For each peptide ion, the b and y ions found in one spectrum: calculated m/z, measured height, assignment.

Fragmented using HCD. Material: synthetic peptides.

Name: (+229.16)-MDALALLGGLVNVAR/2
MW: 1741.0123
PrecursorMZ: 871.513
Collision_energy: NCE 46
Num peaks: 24
175.119 41 y1
246.156 8 y2
345.224 6 y3
361.211 17 b1
459.267 5 y4
476.238 100 b2
547.275 49 b3
558.336 4 y5
660.359 45 b4
671.420 2 y6
728.441 3 y7
731.396 63 b5
785.463 9 y8
844.480 31 b6
898.547 6 y9
957.564 6 b7
1011.631 4 y10
1014.586 4 b8
1071.607 9 b9
1082.668 6 y11
1184.691 1 b10
1195.752 3 y12
1266.789 9 y13
1381.816 2 y14

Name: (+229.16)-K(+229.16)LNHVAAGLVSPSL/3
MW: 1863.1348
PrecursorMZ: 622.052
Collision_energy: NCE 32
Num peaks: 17
110.071 1 imm H
132.102 2 y1
219.134 13 y2
316.187 56 y3
403.219 12 y4
407.781 2 b3^2
476.311 23 b4^2
525.845 33 b5^2
561.363 29 b6^2
587.428 2 b1
596.882 26 b7^2
625.393 100 b8^2
681.935 70 b9^2
731.469 26 b10^2
774.985 15 b11^2
814.555 2 b3
951.614 2 b4

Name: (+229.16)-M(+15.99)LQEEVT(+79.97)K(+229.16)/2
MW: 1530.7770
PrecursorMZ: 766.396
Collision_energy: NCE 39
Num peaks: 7
376.276 100 y1
377.206 42 b1
490.290 11 b2
618.348 8 b3
747.391 11 b4
876.433 9 b5
975.502 6 b6

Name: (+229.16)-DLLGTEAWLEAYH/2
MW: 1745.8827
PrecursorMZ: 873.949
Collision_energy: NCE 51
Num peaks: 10
156.077 100 y1
319.140 8 y2
345.197 66 b1
458.281 42 b2
571.365 29 b3
628.387 22 b4
729.434 20 b5
858.477 35 b6
929.514 17 b7
1115.593 1 b8

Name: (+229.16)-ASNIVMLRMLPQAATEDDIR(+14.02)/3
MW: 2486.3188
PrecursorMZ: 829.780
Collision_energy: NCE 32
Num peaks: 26
189.135 24 y1
301.207 5 b1
302.219 100 y2
388.239 7 b2
417.246 12 y3
502.282 2 b3
532.273 3 y4
565.278 5 y10^2
615.366 22 b4
623.354 3 b9^2
679.896 6 b10^2
714.435 25 b5
792.452 3 b12^2
827.970 6 b13^2
845.475 22 b6
863.489 6 b14^2
936.987 9 y16^2
958.559 4 b7
978.534 6 b16^2
1036.047 12 b17^2
1050.551 11 y18^2
1093.561 80 b18^2
1094.067 100 y19^2
1129.548 17 y10
1150.103 4 b19^2
1358.785 3 b10

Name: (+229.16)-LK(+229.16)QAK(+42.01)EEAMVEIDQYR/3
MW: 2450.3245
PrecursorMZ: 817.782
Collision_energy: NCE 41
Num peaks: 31
175.119 43 y1
338.182 11 y2
343.254 21 b1
350.760 13 b2^2
414.789 29 b3^2
450.308 20 b4^2
466.241 100 y3
535.360 37 b5^2
581.268 10 y4
599.882 52 b6^2
664.403 80 b7^2
694.352 20 y5
699.922 67 b8^2
765.442 19 b9^2
814.976 6 b10^2
823.394 17 y6
828.571 7 b3
879.497 4 b11^2
899.608 6 b4
922.463 13 y7
1053.503 10 y8
1055.046 2 y15^2
1069.713 3 b5
1124.541 12 y9
1198.756 2 b6
1253.583 9 y10
1327.799 2 b7
1382.626 6 y11
1398.836 2 b8
1552.731 2 y12
1623.768 3 y13

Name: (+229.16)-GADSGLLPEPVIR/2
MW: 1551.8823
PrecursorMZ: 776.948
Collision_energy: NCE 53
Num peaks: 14
175.119 100 y1
287.192 41 b1
288.203 17 y2
358.229 23 b2
387.271 3 y3
473.256 86 b3
484.324 40 y4
560.288 34 b4
617.309 93 b5
710.420 4 y6
730.393 37 b6
823.504 1 y7
843.477 8 b7
1080.641 1 y10

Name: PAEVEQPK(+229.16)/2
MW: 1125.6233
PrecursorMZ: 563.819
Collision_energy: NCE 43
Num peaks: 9
169.097 46 b2
298.140 55 b3
376.276 23 y1
397.208 8 b4
473.328 100 y2
526.251 2 b5
601.387 5 y3
730.430 12 y4
829.498 4 y5

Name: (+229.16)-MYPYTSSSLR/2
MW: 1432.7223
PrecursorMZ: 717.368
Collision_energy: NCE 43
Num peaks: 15
175.119 73 y1
288.203 11 y2
361.211 100 b1
375.235 7 y3
462.267 7 y4
524.274 84 b2
549.299 9 y5
621.327 5 b3
650.347 12 y6
784.390 23 b4
813.410 6 y7
885.438 6 b5
910.463 35 y8
972.470 3 b6
1073.526 13 y9

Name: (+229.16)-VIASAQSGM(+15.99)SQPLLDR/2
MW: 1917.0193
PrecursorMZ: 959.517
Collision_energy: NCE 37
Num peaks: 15
175.119 63 y1
290.146 6 y2
329.239 100 b1
403.230 5 y3
442.323 51 b2
513.360 34 b3
516.314 2 y4
600.392 24 b4
613.367 19 y5
671.429 16 b5
741.425 11 y6
799.488 13 b6
828.457 9 y7
886.520 6 b7
943.541 6 b8

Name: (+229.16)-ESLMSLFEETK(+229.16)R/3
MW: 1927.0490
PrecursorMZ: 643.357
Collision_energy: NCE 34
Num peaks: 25
175.119 53 y1
266.692 6 y2^2
317.216 60 y3^2
359.213 35 b1
381.737 100 y4^2
446.245 24 b2
519.793 17 y6^2
532.377 2 y2
559.329 31 b3
576.335 7 y7^2
619.851 16 y8^2
685.371 17 y9^2
690.369 25 b4
741.913 12 y10^2
762.467 5 y4
777.401 36 b5
785.429 39 y11^2
877.476 36 b11^2
890.485 30 b6
891.510 20 y5
1037.554 10 b7
1038.578 12 y6
1166.596 11 b8
1238.694 3 y8
1295.639 4 b9